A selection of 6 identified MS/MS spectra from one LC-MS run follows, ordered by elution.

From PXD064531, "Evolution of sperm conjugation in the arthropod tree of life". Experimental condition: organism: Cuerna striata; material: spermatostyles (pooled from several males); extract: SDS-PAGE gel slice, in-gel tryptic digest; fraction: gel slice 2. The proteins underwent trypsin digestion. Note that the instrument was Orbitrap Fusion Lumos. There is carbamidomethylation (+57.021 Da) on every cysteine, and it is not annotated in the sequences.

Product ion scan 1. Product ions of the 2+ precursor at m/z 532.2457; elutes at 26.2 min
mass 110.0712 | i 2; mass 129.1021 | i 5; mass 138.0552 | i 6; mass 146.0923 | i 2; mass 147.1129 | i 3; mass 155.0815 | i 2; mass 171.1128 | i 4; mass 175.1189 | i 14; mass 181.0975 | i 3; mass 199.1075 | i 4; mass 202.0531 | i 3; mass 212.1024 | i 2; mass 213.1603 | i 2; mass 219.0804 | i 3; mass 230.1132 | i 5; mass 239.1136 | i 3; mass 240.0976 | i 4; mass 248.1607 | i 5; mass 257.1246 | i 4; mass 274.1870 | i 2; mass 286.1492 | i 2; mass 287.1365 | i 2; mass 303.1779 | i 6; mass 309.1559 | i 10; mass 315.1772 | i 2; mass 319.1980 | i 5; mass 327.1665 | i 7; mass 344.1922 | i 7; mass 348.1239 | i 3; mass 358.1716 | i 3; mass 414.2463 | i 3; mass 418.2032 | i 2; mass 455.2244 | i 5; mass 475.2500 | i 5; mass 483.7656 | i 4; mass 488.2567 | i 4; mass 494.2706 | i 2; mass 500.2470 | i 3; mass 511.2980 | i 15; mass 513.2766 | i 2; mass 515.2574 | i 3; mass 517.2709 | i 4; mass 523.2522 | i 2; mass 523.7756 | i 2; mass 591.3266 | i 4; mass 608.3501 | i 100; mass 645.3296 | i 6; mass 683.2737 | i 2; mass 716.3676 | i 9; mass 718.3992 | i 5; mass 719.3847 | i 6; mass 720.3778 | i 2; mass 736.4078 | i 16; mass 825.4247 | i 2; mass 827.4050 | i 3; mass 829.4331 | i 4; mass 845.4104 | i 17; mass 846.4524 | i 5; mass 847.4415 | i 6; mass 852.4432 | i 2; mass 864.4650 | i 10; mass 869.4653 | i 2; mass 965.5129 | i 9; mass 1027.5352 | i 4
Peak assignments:
| m/z | ion |
|---|---|
| 845.4104 | y8 |
| 175.1189 | y1 |
| 716.3676 | y7 |
| 645.3296 | y6 |
| 303.1779 | y3 |
| 517.2709 | y5 |
| 219.0804 | b2 |
| 500.2470 | y5-NH3 |
| 827.4050 | y8-H2O |
| 348.1239 | b3 |
| 418.2032 | y4 |
| 286.1492 | y3-NH3 |
| 155.0815 | b2-CH4SO |
Best match: AM[Oxidation]EAQVDAGR
Probability correct: 0.99
Mods: oxidation on M2
Error: +0.4 ppm
Order taken from the database: A1-M2, A8-G9
Probably co-isolated: TPQQFKASR (2+), giving b2 199.1075, b3 327.1665, b4 455.2244, y5 608.3501, y6 736.4078, y7 864.4650

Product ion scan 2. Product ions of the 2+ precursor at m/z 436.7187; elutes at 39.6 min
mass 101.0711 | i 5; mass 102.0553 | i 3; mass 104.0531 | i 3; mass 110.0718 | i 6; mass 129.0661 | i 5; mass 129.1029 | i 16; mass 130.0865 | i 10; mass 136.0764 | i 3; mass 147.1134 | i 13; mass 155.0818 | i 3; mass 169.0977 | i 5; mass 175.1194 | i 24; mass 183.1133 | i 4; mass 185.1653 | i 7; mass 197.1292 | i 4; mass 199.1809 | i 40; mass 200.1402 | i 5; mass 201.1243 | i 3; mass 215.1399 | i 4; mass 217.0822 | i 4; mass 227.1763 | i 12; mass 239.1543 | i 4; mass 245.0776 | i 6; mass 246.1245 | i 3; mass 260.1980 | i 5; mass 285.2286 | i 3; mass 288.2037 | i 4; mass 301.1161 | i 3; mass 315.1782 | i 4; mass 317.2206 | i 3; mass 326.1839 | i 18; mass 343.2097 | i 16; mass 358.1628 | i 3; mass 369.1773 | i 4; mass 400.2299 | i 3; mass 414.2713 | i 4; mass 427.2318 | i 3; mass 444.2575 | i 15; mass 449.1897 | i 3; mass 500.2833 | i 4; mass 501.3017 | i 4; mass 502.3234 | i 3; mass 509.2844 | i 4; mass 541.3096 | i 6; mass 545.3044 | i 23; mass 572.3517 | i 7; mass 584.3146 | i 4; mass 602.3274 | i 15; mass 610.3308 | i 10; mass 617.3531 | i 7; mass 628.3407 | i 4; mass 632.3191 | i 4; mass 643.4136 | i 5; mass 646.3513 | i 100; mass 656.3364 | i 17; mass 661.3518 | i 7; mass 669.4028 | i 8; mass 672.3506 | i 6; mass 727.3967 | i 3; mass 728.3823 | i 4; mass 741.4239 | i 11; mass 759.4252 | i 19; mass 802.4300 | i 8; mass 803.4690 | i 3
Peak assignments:
| m/z | ion |
|---|---|
| 129.1029 | y1-H2O |
| 147.1134 | y1 |
| 130.0865 | y1-NH3 |
| 110.0718 | Imm-H |
| 541.3096 | y5 |
| 672.3506 | y6 |
| 260.1980 | y2 |
| 102.0553 | a1 |
| 317.2206 | y3 |
| 104.0531 | Imm-M |
Best match: EAMSHGLK
Probability correct: 0.90
Mods: none
Error: +0.8 ppm
Order taken from the database: E1-A2, S4-H5

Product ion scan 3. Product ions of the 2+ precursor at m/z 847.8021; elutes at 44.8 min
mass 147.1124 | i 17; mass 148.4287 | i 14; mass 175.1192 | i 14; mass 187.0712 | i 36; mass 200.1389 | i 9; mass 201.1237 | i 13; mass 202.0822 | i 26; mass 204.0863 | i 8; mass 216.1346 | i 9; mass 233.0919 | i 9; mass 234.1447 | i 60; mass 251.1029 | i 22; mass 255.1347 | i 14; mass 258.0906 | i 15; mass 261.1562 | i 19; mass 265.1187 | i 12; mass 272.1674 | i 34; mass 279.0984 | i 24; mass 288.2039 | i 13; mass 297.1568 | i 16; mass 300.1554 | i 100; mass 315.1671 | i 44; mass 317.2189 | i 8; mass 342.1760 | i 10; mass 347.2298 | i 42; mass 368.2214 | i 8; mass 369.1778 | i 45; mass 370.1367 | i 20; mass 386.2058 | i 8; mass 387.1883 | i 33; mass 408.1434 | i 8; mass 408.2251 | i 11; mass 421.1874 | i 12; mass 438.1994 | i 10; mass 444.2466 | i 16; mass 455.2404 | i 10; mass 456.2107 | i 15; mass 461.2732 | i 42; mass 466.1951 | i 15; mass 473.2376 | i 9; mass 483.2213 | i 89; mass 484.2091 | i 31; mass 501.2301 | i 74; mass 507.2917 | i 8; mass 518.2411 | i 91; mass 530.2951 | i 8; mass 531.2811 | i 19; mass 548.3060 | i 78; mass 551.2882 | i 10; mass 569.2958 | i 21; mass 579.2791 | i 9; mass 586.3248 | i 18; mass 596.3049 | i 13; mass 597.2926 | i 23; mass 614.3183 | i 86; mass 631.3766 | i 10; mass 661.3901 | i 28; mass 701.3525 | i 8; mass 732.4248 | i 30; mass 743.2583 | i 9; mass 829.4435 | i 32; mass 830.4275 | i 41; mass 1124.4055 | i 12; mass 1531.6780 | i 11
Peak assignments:
| m/z | ion |
|---|---|
| 518.2411 | y4 |
| 279.0984 | b2 |
| 251.1029 | a2 |
| 261.1562 | y2 |
| 147.1124 | y1 |
| 1124.4055 | y9 |
| 421.1874 | y3 |
Best match: YDYEDCESDPCNK
Probability correct: 0.90
Mods: only the fixed ones
Error: +1.4 ppm
Order taken from the database: Y1-D2, Y3-E4, D5-D9

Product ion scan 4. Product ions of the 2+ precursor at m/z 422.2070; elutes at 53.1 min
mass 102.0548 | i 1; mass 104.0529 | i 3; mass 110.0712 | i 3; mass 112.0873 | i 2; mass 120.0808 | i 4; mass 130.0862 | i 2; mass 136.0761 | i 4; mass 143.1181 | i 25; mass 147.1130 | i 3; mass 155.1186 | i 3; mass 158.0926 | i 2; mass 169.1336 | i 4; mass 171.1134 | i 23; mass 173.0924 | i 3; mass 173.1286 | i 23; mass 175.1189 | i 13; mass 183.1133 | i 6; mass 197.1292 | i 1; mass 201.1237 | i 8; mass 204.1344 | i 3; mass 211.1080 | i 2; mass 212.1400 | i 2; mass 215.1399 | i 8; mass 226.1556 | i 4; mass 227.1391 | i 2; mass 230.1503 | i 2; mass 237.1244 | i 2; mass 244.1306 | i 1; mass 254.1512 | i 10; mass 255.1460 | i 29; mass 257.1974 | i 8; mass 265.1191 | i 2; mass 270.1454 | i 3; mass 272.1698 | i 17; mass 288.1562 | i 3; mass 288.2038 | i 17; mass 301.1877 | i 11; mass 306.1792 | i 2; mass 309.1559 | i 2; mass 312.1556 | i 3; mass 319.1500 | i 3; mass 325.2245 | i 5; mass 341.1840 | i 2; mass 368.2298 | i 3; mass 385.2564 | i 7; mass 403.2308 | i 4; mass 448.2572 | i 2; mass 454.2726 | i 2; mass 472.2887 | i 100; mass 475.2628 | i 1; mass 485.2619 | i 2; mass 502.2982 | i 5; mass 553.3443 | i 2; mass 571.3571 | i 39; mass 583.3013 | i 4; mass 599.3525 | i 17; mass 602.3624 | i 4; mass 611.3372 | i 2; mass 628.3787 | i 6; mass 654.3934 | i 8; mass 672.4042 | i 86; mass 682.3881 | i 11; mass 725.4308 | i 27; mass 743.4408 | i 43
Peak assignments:
| m/z | ion |
|---|---|
| 301.1877 | y3 |
| 120.0808 | Imm-F |
| 136.0761 | Imm-Y |
| 104.0529 | Imm-M |
| 204.1344 | y2 |
| 147.1130 | y1 |
| 448.2572 | y4 |
| 130.0862 | y1-NH3 |
Best match: MTYFPGK
Probability correct: 0.90
Mods: none
Error: -0.3 ppm
Order taken from the database: M1-Y3

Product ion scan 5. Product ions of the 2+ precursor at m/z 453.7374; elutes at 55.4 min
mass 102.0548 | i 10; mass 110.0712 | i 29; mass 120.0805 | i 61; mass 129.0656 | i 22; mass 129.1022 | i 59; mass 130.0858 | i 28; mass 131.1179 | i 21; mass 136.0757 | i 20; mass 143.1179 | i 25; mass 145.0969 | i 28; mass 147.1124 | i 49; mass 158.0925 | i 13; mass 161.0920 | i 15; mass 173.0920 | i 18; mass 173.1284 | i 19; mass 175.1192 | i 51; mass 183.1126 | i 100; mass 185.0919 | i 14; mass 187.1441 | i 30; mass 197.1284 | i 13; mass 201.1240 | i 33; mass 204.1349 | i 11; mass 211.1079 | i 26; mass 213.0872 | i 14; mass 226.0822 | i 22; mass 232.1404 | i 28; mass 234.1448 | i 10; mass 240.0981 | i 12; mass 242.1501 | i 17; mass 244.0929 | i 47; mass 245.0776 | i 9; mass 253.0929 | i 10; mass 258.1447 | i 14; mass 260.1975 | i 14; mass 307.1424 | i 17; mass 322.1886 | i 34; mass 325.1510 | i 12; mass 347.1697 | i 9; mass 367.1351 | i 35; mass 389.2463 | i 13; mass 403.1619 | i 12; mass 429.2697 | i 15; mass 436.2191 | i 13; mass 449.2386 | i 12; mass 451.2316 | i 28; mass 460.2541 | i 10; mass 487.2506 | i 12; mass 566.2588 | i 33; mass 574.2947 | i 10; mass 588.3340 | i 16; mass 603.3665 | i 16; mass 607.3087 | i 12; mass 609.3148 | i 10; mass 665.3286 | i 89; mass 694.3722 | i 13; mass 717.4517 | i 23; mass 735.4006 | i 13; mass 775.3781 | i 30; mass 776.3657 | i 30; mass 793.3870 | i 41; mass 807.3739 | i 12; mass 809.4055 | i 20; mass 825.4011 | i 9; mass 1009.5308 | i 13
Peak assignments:
| m/z | ion |
|---|---|
| 665.3286 | y5 |
| 120.0805 | Imm-F |
| 175.1192 | y1 |
| 793.3870 | y6 |
| 322.1886 | y2 |
| 566.2588 | y4 |
| 775.3781 | y6-H2O |
| 776.3657 | y6-NH3 |
| 451.2316 | y3 |
| 242.1501 | b2 |
| 158.0925 | y1-NH3 |
| 102.0548 | Imm-E |
Best match: IQVDEFR
Probability correct: 0.98
Mods: none
Error: -0.5 ppm
Order taken from the database: none

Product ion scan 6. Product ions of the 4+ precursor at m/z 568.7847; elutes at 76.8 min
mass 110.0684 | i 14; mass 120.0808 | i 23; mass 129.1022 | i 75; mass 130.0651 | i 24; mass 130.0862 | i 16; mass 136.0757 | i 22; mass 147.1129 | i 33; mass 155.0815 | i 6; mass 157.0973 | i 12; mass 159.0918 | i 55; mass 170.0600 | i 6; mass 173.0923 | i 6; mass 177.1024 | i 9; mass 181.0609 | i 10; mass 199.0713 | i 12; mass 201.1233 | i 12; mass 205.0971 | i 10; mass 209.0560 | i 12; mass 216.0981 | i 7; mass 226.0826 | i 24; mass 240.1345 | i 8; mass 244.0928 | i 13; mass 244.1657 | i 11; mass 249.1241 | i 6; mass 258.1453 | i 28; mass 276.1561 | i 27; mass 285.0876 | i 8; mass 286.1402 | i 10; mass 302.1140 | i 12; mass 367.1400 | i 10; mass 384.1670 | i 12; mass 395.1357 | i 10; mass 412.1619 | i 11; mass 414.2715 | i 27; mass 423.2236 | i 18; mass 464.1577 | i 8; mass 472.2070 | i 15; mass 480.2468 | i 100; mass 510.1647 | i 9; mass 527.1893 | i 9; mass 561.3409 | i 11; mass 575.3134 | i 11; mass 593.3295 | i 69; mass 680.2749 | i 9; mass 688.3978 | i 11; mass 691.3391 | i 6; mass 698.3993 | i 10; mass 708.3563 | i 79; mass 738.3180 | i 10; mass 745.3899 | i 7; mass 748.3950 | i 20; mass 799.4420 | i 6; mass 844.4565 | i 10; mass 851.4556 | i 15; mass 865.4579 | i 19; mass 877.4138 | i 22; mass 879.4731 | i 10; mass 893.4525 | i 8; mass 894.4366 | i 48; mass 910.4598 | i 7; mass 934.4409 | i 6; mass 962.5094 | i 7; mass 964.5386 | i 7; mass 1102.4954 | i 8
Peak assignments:
| m/z | ion |
|---|---|
| 129.1022 | a2 |
| 147.1129 | y1 |
| 414.2715 | y4 |
| 120.0808 | Imm-F |
| 136.0757 | Imm-Y |
| 130.0862 | y1-NH3 |
| 157.0973 | b2 |
| 561.3409 | y5 |
| 698.3993 | y6 |
| 962.5094 | y8 |
| 799.4420 | y7 |
Best match: GVAAQHSQDLTAMYTHFPGLK
Probability correct: 0.90
Mods: none
Error: -0.4 ppm
Order taken from the database: G1-V2, A3-M13, P18-L20
Probably co-isolated: ENWDIGFEK (2+), giving b2 244.0928, y2 276.1561, y3 423.2236, y4 480.2468, y5 593.3295, y6 708.3563, y7 894.4366